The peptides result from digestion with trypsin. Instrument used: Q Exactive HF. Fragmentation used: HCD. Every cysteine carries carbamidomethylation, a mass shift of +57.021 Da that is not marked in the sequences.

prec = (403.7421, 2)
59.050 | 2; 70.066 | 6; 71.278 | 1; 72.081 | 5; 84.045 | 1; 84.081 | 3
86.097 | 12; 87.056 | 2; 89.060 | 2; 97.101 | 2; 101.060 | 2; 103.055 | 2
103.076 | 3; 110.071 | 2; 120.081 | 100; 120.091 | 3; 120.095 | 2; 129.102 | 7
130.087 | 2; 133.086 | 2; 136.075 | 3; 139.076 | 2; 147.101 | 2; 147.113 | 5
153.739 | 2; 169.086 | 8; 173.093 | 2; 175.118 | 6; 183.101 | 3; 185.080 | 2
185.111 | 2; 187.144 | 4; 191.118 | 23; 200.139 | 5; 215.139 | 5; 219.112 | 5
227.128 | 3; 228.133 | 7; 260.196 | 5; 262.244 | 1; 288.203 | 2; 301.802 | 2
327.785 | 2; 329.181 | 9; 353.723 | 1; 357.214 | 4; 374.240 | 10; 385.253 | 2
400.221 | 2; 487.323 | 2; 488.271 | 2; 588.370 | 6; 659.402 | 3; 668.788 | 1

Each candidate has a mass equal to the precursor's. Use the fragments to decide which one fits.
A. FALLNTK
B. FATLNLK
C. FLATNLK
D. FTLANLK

Which one? B, FATLNLK.

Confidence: almost certain, 99%
Interpreted peaks: 120.081 -> immonium F, 191.118 -> a_2, 86.097 -> immonium L/I, 374.240 -> y_3, 329.181 -> internal TLN, 129.102 -> y_1-H2O, 228.133 -> internal LN, 588.370 -> y_5, 219.112 -> b_2, 215.139 -> internal TL, 200.139 -> internal LN-CO, 260.196 -> y_2, 147.113 -> y_1, 187.144 -> internal TL-CO, 357.214 -> y_3-NH3, 84.081 -> immonium K-NH3, 659.402 -> y_6, 487.323 -> y_4, 87.056 -> immonium N, 130.087 -> y_1-NH3, 173.093 -> internal AT, 400.221 -> internal ATLN